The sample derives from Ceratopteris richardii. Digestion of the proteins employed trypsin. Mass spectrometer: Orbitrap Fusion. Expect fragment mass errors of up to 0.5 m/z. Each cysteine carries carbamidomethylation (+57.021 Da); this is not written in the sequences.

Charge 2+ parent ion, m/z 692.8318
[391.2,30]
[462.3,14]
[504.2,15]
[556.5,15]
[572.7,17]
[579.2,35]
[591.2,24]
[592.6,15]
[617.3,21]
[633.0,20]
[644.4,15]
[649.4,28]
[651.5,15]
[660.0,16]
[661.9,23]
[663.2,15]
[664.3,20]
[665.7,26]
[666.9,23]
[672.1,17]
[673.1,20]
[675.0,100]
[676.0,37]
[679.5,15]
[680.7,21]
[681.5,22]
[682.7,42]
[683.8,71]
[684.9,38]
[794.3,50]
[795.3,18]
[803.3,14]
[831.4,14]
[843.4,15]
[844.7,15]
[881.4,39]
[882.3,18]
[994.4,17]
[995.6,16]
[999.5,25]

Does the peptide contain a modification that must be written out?
Yes, modified as follows: oxidation on M10.

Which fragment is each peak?
794.3 is y_6; 881.4 is y_7 +S; 994.4 is y_8 +L; 579.2 is y_9++ +Y; 391.2 is b_3 +NLY; 504.2 is b_4 +L; 591.2 is b_5 +S; 803.3 is b_7 +PD; 683.8 is precursor-H2O++; 795.3 is y_6 isotope; 882.3 is y_7 isotope

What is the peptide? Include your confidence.
NLYLSPDPYM[Oxidation]R
Confidence in the match: 0.98

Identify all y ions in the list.
y6, y7, y8 and y9.

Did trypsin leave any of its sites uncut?
None.

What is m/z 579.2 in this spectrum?
The annotation at m/z 579.2 is y_9++, which stands for the last 9 residues (YLSPDPYMR), charge 2+.